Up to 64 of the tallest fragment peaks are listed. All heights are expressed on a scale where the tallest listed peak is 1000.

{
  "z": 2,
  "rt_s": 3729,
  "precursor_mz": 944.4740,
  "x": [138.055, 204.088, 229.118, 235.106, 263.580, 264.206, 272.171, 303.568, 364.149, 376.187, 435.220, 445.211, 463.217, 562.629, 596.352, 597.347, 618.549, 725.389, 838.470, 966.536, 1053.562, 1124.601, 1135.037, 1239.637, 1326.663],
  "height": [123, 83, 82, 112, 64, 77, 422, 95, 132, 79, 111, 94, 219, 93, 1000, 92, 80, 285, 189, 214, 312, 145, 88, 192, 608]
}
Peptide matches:
1. VSFEVSDASQLEPVQPR	confident
Elemental formula: C82H130N22O29; Theoretical neutral mass: 1886.9374 Da; Precursor mass error: -2.1 ppm; Cleavages seen: 10 of 16; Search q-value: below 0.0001; Protein match: ATP-dependent 6-phosphofructokinase (PFKP, E1BCW3); Location: 885-901; Protein's organism: Bos taurus; Residues the ladder does not order: V1-E4, P13-Q15, P16-R17
Assignments:
- EV internal, 229.118
- SF internal, 235.106
- y2, 272.171
- SFE internal, 364.149
- FEV internal, 376.187
- a4, 435.220
- b4-H2O, 445.211
- b4, 463.217
- y5, 596.352
- y6, 725.389
- y7, 838.470
- y8, 966.536
- y9, 1053.562
- y10, 1124.601
- y11, 1239.637
- y12, 1326.663

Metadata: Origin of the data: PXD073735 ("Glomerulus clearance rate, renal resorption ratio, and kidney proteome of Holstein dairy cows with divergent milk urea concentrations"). Material from Bos taurus was analysed. Experimental condition: strain: German Holstein; material: kidney cortex and medulla; medium: total mixed ration, 15% crude protein. Proteins were cut into peptides with trypsin. What were the spectra measured on? Q Exactive HF.